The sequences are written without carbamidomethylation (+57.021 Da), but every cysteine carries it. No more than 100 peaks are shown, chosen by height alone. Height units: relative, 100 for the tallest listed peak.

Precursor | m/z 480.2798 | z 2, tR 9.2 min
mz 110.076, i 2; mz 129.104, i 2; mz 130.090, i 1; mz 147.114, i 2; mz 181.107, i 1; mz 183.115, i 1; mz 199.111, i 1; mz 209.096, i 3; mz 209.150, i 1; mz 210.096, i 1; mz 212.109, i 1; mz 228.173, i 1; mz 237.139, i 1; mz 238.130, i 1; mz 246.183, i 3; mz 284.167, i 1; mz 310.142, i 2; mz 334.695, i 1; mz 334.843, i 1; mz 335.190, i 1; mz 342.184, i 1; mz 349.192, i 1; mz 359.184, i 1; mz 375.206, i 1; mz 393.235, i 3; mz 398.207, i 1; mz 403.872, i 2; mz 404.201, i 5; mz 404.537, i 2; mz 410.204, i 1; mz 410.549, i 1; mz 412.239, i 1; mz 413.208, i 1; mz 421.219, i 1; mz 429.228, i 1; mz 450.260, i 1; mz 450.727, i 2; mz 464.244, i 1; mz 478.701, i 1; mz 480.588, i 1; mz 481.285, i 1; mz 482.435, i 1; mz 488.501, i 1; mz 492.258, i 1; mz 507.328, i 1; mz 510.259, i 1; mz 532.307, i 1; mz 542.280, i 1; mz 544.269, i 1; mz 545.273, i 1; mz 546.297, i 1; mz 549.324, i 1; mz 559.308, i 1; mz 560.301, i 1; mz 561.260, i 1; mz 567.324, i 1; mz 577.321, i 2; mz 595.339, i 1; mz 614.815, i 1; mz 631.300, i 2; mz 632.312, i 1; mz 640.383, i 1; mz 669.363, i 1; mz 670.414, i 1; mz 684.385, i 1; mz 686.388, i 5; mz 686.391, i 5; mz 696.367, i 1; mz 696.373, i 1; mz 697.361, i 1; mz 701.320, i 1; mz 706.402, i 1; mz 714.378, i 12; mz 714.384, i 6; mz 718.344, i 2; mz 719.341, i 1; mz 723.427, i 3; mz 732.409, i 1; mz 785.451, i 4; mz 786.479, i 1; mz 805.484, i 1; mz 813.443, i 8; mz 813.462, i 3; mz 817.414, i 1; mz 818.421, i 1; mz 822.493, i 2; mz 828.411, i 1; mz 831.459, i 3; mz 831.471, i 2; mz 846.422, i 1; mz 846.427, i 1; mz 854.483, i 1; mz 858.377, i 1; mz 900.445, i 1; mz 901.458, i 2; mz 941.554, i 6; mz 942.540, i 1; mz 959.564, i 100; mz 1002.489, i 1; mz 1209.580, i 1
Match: HVRPSHVK
Conf.: confident, 99%
Other contenders: none
Chemical formula: C42H70N16O10 | Intensity explained: 22% | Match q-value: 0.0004 | Neutral mass: 958.545 Da
Fragment assignments: {"714.378": "b(6)", "813.443": "b(7)", "686.388": "a(6)", "785.451": "a(7)", "393.235": "b(3)", "723.427": "y(6)", "246.183": "y(2)", "147.114": "y(1)", "822.493": "y(7)", "577.321": "b(5)", "549.324": "a(5)", "697.361": "b(6)-17", "237.139": "b(2)", "696.373": "b(6)-18", "567.324": "y(5)", "559.308": "b(5)-18", "706.402": "y(6)-17", "284.167": "y(5)^2+", "421.219": "internal PSHV", "560.301": "b(5)-17"}

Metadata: Enzymatic digestion was performed using trypsin.